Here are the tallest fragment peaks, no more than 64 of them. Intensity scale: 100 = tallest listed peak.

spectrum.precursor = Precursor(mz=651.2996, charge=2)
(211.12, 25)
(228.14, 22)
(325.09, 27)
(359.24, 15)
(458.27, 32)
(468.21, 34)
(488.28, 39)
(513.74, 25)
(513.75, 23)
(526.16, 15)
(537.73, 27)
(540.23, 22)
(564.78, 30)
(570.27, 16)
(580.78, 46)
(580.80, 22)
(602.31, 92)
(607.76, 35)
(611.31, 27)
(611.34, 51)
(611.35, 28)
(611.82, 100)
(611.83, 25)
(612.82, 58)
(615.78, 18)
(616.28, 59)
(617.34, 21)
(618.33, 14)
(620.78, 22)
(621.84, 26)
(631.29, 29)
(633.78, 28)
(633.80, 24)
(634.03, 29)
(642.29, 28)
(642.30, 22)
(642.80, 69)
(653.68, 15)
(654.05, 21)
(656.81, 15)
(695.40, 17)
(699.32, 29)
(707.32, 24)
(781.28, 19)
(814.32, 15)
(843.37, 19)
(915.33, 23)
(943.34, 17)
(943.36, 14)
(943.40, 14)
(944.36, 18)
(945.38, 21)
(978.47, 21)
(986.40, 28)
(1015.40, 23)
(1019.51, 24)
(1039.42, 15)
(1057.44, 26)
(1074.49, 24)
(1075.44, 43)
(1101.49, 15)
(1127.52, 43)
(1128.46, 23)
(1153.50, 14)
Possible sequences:
  ARDVY[+79.9663]EEAIR 90%
Mods: phosphorylation on Y5
Formula: C52H85N16O21P
Share of listed intensity explained: 18%
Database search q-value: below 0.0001
Precursor neutral mass: 1300.585 Da
Order taken from the database: D3-E6, A8-R10
What each peak is: b(2)-NH3 = 211.12 | b(2) = 228.14 | y(3) = 359.24 | y(4) = 488.28 | y(8)^2 = 537.73 | precursor-H3PO4^2 = 602.31 | y(9)^2 = 615.78 | precursor-H2O^2 = 642.29 | b(6) = 814.32 | b(7) = 943.36 | y(8)-NH3 = 1057.44

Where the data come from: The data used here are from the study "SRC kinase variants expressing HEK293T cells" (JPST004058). Material from Homo sapiens was analysed. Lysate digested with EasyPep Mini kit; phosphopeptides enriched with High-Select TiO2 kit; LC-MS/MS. Sample details: strain: HEK293T; material: cell lysate; extract: TiO2 phosphopeptide enrichment. Protease used: trypsin.